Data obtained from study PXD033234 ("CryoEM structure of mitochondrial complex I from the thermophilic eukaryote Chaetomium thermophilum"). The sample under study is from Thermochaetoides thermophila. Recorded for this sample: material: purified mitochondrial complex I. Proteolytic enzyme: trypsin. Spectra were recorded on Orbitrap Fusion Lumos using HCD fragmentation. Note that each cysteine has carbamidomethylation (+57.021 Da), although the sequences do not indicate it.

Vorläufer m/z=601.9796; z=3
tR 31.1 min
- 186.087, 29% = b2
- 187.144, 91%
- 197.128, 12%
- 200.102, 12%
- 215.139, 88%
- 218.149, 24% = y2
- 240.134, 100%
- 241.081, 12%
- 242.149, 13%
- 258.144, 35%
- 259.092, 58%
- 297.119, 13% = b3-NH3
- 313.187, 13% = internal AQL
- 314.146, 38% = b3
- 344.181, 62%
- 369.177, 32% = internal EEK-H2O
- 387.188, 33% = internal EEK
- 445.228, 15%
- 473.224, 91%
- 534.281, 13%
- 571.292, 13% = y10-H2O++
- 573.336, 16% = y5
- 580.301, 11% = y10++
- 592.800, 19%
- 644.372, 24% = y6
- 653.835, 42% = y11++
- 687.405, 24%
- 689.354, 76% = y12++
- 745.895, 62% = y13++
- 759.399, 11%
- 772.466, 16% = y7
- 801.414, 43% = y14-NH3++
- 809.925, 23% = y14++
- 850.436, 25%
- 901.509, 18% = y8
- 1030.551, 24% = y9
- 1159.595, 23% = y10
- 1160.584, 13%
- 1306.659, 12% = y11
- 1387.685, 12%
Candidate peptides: {"NAQLAFEEEKANIQAK": 0.99}
Chemical formula: C78H126N22O27; Monoisotopic mass: 1802.9163 Da; Precursor error: +0.4 ppm; Matched intensity: 45%; Species: Chaetomium thermophilum; Order taken from the database: N1-A2, N12-Q14, A15-K16